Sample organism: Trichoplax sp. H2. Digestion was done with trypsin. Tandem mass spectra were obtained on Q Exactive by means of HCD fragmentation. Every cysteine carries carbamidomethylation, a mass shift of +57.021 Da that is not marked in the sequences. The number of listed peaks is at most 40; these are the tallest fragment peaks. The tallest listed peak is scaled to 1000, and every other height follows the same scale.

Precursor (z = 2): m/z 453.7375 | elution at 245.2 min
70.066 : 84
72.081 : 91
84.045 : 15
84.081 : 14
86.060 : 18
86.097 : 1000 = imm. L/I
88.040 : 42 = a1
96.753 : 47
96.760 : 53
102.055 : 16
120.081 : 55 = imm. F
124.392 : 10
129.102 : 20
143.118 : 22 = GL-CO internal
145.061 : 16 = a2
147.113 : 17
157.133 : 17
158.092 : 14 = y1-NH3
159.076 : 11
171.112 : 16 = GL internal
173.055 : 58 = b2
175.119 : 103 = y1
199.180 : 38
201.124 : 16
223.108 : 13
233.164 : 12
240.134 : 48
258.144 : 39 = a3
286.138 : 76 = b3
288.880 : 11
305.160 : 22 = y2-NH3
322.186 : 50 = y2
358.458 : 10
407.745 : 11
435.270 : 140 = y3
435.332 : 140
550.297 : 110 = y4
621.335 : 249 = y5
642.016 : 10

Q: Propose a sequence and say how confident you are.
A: DGLADIFR [0.99]

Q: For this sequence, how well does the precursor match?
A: The theoretical value, m/z 453.7376, yields a relative error of -0.3 ppm.